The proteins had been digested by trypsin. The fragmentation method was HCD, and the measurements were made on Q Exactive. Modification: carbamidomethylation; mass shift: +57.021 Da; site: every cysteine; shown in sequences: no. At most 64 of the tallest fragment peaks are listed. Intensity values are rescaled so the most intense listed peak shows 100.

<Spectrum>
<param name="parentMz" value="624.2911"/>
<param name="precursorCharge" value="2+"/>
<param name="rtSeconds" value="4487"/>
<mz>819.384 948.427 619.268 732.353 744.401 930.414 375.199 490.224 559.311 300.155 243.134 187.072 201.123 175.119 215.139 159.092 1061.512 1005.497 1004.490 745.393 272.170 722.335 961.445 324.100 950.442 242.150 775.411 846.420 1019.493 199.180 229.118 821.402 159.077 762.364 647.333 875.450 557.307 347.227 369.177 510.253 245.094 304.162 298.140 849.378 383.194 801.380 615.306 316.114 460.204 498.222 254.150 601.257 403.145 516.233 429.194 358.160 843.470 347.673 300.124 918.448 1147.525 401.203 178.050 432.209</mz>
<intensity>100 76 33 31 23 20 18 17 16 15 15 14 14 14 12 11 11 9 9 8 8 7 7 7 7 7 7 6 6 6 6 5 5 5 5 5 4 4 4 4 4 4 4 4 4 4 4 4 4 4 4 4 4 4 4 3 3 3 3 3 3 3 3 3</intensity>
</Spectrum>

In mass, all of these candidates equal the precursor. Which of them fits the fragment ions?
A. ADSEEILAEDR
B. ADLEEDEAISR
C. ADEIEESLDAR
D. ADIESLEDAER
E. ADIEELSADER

Choose D, ADIESLEDAER. Matched fragment ions of the b and y series: 5 for A, 7 for B, 6 for C, 13 for D and 9 for E.

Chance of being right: 99%
Explained peaks:
y1+ 175.12
y2+ 304.16
y3+ 375.20
y4+ 490.22
y5+ 619.27
y6+ 732.35
y7+ 819.38
y8+ 948.43
y9+ 1061.51
b2+ 187.07
b3+ 300.16
b4+ 429.19
b5+ 516.23
y5-H2O+ 601.26
y7-H2O+ 801.38
y8-H2O+ 930.41
b5-H2O+ 498.22
a2+ 159.08
a4+ 401.20
internal SL 201.12
internal IE-CO 215.14
internal DI 229.12
internal IE 243.13
internal EDA 316.11
internal DIE 358.16